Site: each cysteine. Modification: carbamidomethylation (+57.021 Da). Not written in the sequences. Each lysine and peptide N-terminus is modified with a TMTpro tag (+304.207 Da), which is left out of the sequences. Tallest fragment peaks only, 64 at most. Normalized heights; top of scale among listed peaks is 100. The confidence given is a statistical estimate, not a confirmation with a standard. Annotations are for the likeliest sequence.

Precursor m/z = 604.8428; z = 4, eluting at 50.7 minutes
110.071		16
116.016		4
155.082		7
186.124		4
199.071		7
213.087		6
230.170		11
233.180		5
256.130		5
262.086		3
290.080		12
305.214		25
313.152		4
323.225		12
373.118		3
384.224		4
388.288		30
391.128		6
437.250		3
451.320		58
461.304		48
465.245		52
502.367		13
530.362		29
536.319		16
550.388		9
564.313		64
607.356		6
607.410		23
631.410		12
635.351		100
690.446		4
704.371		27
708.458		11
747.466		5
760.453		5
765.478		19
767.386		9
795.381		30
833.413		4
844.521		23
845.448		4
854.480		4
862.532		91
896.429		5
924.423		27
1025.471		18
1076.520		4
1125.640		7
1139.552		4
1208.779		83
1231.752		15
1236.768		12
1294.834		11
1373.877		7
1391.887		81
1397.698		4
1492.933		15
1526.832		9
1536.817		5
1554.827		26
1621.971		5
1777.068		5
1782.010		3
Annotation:
* 451.320 = y1
* 550.388 = y2
* 607.410 = y3
* 708.458 = y4
* 765.478 = y5
* 862.532 = y6
* 1294.834 = y7
* 1391.887 = y8
* 1492.933 = y9
* 1621.971 = y10
* 1782.010 = y11
* 465.245 = b1
* 564.313 = b2
* 635.351 = b3
* 795.381 = b4
* 924.423 = b5
* 1025.471 = b6
* 1554.827 = b8
* 690.446 = y4-H2O
* 747.466 = y5-H2O
* 844.521 = y6-H2O
* 1373.877 = y8-H2O
* 1536.817 = b8-H2O
* 437.250 = a1
* 536.319 = a2
* 607.356 = a3
* 767.386 = a4
* 896.429 = a5
* 1526.832 = a8
* 155.082 = int. PG
* 256.130 = int. PGT
* 262.086 = int. CE-CO
* 290.080 = int. CE
* 313.152 = int. PGTG
* 373.118 = int. CET-H2O
* 391.128 = int. CET
* 502.367 = int. PK-CO
* 530.362 = int. PK
* 631.410 = int. TPK
* 760.453 = int. ETPK
* 305.214 = cleaved tag
Top candidate: CVACETPKPGTGVK, 0.99
Mods: only the fixed ones
Chemical formula: C86[13C]21H181N21[15N]6O30S2
Error: -0.6 ppm
Explained intensity: 73%
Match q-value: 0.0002
From protein: Nuclear pore complex protein Nup153 (Nup153, P49791)
Location: 741-754
Taxon: Rattus norvegicus

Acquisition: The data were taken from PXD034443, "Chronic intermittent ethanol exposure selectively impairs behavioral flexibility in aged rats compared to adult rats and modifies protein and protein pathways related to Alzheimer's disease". The analysed material came from Rattus norvegicus. Conditions of this sample: material: hippocampus; time: young adult (8 weeks old at start); tmt mix: ethanol gavage and water gavage rats; fraction: 9. The protease used was trypsin. Which instrument? Q Exactive HF.